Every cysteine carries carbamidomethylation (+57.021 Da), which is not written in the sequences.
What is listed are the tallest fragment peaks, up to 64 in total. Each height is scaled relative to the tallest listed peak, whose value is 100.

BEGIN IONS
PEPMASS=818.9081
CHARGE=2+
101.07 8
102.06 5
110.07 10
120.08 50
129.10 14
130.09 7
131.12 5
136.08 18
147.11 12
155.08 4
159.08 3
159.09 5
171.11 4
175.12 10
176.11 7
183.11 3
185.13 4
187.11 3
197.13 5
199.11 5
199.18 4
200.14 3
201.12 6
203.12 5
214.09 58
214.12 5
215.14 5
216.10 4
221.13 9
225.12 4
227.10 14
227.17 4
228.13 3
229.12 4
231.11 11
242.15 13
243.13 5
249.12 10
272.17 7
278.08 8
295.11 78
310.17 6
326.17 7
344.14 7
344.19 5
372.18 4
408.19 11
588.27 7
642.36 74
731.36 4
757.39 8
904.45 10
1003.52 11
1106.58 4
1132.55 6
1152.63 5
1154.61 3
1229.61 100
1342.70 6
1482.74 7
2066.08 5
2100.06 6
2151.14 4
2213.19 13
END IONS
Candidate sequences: {"FM[+15.9949]IPEVFDPSSVPR": "99%"}
Formula: C75H113N17O22S | Monoisotopic mass: 1635.7967 Da | Matched intensity: 58% | Bonds covered: 8 of 13 | Protein's organism: Danio rerio
Assigned peaks: 175.12 is y1+ | 272.17 is y2+ | 642.36 is y6+ | 757.39 is y7+ | 904.45 is y8+ | 1003.52 is y9+ | 1229.61 is y11+ | 1342.70 is y12+ | 295.11 is b2+ | 408.19 is b3+ | 231.11 is b2-CH4SO+ | 344.19 is b3-CH4SO+ | 187.11 is SV internal | 197.13 is VP internal | 199.11 is PE-CO internal | 201.12 is EV-CO internal | 227.10 is PE internal | 229.12 is EV internal | 326.17 is PEV internal | 588.27 is PEVFD internal | 102.06 is imm. E | 120.08 is imm. F

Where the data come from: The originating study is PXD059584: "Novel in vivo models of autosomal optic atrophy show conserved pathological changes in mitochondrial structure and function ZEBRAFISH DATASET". Material from Danio rerio was analysed. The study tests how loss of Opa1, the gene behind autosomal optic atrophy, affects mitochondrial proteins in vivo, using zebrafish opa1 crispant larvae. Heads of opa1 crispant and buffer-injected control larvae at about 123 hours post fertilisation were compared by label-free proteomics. Proteins were subjected to digestion with trypsin. Acquisition instrument: Q Exactive. The peak lists were processed by MaxQuant, which moves fragments of known charge to their 1+ m/z.